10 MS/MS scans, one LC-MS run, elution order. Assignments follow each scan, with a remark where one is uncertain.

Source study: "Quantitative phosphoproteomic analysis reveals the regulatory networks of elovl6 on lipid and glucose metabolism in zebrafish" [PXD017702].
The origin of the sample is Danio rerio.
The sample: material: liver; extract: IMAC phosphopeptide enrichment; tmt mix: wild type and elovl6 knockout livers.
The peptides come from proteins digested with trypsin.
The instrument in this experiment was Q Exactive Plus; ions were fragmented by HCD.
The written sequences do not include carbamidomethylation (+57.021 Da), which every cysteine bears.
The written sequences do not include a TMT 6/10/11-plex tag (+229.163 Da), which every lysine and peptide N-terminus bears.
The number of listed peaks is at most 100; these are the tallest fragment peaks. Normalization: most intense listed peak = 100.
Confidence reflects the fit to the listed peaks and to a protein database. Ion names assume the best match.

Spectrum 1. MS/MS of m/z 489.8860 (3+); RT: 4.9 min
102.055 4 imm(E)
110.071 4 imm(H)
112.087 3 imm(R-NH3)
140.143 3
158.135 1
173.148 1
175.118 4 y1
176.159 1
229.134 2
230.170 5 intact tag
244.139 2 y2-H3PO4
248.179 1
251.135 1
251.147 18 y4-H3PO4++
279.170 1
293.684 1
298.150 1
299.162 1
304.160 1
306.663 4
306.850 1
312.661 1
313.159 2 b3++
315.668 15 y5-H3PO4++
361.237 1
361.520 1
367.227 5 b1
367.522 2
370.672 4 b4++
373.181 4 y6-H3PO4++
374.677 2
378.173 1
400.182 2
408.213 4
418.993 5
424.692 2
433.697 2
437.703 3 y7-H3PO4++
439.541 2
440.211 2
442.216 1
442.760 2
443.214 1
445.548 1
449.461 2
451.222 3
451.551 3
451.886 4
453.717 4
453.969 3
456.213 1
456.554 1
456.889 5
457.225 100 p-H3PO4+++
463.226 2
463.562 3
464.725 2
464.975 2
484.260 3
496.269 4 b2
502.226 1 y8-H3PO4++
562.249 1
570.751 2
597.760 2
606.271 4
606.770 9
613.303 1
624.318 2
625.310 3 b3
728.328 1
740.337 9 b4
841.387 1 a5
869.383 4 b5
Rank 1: HEEDETRS[Phospho]R
Confidence: likely, 80%
Other possibilities: HEEDET[Phospho]RSR, unlikely, 15%
Too few site-determining ions to place the modification firmly.

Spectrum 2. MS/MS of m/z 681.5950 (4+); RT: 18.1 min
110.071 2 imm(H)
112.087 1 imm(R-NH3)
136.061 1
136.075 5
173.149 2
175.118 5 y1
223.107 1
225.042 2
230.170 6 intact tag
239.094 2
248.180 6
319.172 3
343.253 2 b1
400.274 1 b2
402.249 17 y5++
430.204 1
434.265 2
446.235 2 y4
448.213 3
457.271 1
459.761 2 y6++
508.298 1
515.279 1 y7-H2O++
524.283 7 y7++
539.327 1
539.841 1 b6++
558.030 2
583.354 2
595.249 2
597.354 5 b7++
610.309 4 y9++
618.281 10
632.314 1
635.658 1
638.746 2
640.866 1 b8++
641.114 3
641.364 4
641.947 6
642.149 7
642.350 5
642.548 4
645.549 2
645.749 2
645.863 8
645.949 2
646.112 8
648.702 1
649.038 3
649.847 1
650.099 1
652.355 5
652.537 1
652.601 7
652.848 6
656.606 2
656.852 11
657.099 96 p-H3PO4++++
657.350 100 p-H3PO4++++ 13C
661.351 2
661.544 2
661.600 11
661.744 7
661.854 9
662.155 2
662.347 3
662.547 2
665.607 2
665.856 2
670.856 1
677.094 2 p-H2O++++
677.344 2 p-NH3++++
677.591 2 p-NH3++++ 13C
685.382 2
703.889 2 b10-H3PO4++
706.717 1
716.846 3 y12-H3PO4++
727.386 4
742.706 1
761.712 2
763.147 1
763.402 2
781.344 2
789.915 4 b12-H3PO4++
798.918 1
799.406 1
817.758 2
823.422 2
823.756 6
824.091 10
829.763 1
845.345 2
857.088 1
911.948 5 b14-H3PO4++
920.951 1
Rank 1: LGPSHKDSGS[Phospho]GDEDKPSSR
Confidence: likely, 80%
Other possibilities: LGPSHKDS[Phospho]GSGDEDKPSSR, unlikely, 15%
Too few site-determining ions to place the modification firmly.

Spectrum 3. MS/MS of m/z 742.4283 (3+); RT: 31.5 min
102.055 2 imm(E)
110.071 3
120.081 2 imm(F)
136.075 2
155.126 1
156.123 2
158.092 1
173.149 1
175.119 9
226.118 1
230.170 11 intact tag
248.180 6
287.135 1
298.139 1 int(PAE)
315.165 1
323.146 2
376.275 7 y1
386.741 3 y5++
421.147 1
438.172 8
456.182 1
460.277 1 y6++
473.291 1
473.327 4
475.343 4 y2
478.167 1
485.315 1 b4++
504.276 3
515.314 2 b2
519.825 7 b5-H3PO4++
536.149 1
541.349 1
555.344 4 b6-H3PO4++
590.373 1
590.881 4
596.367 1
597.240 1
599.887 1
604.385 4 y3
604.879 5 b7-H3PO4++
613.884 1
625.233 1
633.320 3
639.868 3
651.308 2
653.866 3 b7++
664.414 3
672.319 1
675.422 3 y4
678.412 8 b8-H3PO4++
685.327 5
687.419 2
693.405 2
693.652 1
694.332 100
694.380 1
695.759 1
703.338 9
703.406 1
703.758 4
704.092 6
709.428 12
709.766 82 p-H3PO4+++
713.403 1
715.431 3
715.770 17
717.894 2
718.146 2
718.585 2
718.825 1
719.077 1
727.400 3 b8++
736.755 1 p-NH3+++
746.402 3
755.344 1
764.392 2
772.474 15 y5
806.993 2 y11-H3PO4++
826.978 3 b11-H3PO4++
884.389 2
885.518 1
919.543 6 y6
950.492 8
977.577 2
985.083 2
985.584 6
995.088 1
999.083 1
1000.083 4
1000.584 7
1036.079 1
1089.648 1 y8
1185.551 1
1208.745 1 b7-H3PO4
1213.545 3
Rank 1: ERPKS[Phospho]AVFPAEVK
Confidence: confident, 99%
Other possibilities: -
Mass error: +1.9 ppm
Share of listed intensity explained: 38%
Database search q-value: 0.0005

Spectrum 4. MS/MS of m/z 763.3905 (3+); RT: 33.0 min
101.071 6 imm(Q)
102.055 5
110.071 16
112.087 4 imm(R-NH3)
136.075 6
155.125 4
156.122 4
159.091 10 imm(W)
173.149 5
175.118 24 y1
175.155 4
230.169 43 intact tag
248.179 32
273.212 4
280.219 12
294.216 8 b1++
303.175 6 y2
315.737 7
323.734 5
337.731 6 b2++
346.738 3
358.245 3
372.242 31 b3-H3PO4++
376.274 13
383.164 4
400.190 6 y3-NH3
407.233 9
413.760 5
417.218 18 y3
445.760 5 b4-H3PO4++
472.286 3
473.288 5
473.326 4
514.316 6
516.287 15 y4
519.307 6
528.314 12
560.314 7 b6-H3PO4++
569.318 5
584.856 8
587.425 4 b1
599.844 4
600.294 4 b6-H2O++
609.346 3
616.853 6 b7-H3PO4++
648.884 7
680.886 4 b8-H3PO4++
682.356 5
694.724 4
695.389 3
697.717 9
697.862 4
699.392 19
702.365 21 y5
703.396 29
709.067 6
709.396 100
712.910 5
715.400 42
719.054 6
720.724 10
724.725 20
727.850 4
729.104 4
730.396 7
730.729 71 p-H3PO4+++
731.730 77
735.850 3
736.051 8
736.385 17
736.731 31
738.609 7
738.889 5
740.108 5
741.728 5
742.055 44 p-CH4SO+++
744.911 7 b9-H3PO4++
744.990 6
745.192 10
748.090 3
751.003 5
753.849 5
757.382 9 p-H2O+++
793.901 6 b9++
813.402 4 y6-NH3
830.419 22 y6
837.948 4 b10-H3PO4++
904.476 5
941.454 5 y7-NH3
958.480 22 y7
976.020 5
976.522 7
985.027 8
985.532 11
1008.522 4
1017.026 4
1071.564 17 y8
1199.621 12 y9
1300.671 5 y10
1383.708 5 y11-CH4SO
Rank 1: KSS[Phospho]M[Oxidation]TQLQQWVNQR
Confidence: probable, 90%
Other possibilities: KS[Phospho]SM[Oxidation]TQLQQWVNQR, unlikely, 10%
Too few site-determining ions to place the modification firmly.
Mass error: -2.3 ppm
Share of listed intensity explained: 39%
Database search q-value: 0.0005

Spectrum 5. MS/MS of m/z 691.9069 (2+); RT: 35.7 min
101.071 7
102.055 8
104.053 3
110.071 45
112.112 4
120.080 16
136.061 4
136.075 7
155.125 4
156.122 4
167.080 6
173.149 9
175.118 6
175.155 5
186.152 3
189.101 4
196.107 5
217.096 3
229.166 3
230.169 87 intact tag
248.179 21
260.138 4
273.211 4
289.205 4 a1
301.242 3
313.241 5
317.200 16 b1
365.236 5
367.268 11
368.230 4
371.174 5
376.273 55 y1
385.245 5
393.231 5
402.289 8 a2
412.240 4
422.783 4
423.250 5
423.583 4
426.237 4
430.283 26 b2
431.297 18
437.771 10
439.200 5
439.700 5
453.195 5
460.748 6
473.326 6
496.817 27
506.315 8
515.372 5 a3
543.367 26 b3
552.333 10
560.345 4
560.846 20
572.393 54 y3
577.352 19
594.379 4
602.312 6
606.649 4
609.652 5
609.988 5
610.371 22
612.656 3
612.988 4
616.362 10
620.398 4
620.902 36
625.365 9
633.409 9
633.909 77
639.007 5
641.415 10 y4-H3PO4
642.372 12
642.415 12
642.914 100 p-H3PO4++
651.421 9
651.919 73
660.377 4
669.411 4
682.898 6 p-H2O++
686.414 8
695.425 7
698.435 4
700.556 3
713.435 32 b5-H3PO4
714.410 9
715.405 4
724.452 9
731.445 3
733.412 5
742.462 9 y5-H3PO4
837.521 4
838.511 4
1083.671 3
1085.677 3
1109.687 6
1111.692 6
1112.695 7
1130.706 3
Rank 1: SLITS[Phospho]PVK
Confidence: probable, 90%
Other possibilities: -
Mass error: +0.3 ppm
Share of listed intensity explained: 36%

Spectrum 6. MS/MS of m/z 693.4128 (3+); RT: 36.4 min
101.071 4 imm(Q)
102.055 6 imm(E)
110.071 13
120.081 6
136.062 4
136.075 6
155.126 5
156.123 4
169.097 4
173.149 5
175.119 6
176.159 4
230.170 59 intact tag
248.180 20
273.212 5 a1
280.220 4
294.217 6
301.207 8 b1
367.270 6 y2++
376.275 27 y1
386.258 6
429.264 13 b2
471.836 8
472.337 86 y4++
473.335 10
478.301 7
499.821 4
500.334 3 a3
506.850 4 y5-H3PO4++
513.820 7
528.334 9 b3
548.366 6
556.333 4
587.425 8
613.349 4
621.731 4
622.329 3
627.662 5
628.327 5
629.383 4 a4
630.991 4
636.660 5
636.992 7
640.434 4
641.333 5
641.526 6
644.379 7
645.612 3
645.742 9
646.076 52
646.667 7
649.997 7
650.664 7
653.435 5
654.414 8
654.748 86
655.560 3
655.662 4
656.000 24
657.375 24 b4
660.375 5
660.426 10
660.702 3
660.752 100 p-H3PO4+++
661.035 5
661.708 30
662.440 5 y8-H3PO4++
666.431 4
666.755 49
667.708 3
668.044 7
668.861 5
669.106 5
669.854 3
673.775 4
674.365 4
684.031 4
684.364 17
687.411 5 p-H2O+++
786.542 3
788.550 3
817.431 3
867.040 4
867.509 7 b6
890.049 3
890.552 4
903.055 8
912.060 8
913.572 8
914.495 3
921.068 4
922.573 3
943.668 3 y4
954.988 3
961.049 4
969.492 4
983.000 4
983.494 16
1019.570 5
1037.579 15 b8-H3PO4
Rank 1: AQVEPLTS[Phospho]PLKK
Confidence: probable, 95%
Other possibilities: -
Mass error: +0.4 ppm
Share of listed intensity explained: 37%

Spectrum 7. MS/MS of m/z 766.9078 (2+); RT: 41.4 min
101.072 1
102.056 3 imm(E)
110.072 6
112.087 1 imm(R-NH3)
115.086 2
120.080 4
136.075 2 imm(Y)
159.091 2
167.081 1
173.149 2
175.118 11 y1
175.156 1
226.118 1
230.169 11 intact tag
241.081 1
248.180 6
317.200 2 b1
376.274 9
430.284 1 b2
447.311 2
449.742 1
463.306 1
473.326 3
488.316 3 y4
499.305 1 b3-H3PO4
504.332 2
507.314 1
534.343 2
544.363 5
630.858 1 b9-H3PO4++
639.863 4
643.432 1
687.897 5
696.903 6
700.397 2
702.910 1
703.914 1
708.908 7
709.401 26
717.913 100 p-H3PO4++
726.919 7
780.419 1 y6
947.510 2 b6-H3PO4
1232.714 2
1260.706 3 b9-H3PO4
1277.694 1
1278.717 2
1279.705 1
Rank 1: SLS[Phospho]RYESLLR
Confidence: confident, 99%
Other possibilities: -
Mass error: +3.1 ppm
Share of listed intensity explained: 54%
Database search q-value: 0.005

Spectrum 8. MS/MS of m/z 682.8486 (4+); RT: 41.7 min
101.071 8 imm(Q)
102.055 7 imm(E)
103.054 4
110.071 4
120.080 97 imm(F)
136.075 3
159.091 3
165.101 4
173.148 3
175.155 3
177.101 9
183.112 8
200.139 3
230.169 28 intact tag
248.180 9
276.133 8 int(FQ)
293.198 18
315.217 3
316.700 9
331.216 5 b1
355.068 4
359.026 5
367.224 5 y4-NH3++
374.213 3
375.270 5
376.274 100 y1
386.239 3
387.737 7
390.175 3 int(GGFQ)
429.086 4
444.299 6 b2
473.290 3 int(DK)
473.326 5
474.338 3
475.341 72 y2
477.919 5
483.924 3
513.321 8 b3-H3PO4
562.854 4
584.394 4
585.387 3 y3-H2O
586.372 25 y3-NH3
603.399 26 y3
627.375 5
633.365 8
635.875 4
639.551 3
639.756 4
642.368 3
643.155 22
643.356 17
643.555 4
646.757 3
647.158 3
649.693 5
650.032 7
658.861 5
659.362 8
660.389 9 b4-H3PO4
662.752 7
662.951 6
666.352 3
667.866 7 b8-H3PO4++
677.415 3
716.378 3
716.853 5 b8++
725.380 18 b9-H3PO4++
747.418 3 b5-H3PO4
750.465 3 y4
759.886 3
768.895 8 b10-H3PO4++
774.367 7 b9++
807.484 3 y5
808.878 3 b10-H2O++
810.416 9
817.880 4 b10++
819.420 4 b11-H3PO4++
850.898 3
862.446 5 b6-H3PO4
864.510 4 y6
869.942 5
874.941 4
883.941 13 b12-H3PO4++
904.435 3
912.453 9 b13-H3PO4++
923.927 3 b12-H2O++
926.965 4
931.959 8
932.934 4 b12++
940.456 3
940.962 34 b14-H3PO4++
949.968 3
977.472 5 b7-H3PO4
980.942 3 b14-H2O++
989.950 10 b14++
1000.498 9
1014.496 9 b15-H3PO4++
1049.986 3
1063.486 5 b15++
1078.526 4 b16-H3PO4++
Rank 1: TLS[Phospho]FSDDKDSTEGGFQVK
Confidence: probable, 85%
Other possibilities: TLSFS[Phospho]DDKDSTEGGFQVK, unlikely, 10%
Too few site-determining ions to place the modification firmly.
Mass error: +1.5 ppm
Share of listed intensity explained: 65%
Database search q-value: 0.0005

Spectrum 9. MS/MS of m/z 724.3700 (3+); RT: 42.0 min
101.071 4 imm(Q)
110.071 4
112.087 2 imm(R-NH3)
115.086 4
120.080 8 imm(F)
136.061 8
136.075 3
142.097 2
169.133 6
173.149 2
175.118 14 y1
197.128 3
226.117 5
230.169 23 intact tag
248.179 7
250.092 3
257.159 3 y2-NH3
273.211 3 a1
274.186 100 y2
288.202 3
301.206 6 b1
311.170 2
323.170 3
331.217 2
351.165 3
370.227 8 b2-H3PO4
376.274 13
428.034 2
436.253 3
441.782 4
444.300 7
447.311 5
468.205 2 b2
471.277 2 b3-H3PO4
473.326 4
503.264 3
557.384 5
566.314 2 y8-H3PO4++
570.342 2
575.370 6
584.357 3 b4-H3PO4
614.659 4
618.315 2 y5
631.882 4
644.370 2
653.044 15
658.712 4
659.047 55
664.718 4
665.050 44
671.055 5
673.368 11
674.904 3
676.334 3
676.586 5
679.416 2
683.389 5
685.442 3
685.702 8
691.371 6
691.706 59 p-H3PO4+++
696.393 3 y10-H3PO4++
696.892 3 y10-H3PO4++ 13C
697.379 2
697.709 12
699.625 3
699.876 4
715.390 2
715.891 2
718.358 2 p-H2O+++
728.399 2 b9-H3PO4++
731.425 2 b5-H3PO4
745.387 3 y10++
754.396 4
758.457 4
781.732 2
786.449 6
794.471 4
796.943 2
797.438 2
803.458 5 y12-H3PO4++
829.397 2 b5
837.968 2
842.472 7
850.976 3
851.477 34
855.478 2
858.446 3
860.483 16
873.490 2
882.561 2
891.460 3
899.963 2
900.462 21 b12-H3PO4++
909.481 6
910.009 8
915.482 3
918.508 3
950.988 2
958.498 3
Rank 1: AS[Phospho]TIFLS[Phospho]KSQTDVR
Confidence: possible, 50%
Other possibilities: AS[Phospho]TIFLSKS[Phospho]QTDVR, possible, 45%
Too few site-determining ions to place the modification firmly.

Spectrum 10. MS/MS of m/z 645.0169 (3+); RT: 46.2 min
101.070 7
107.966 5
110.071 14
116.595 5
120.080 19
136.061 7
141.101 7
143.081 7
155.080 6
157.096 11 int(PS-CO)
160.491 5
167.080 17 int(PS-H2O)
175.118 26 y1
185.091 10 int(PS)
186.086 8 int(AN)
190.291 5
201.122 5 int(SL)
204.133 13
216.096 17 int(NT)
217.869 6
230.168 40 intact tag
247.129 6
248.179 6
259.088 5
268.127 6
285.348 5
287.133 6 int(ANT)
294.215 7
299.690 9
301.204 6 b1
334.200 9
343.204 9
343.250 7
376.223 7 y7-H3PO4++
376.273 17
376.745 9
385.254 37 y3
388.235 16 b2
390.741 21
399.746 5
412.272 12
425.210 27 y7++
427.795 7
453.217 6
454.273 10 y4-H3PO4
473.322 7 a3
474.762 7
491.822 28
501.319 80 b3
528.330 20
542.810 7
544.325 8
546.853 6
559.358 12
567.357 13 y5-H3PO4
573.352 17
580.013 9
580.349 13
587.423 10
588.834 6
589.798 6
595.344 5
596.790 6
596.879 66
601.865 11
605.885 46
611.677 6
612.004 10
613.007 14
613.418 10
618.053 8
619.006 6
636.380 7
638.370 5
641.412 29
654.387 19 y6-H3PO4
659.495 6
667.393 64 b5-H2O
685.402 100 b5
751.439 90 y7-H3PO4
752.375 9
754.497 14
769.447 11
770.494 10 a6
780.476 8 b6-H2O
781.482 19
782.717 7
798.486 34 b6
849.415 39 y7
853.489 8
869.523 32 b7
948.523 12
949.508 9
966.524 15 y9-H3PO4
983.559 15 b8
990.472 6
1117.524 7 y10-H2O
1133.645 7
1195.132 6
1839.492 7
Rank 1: ASLPSLANTPSLS[Phospho]PIR
Confidence: confident, 99%
Other possibilities: -
Mass error: +0.2 ppm
Share of listed intensity explained: 51%